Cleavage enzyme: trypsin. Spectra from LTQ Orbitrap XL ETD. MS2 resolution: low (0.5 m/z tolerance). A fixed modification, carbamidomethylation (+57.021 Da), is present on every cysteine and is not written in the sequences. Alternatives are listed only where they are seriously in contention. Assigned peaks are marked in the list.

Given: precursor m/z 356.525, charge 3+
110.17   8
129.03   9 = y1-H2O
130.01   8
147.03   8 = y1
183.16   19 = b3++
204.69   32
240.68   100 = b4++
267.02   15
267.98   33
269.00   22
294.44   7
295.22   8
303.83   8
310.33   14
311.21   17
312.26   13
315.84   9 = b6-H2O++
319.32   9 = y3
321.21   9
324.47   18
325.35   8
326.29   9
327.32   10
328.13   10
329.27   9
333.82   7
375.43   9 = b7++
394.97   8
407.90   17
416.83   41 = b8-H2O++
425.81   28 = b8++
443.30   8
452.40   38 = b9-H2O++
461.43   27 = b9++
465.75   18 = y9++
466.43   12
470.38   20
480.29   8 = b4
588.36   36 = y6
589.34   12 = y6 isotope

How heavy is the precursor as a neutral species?
That works out to 1066.553 Da: (m/z − 1.00728) × 3.

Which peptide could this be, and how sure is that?
HARDPATTAK
Posterior probability: 0.99

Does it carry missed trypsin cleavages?
Cleavage was missed after R3, for a total of 1.

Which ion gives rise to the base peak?
The m/z 240.68 peak is b4++, meaning the first 4 residues (HARD), charge 2+.

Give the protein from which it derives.
Uncharacterized protein (TCDM_06825, V5BFQ6), residues 487 to 496.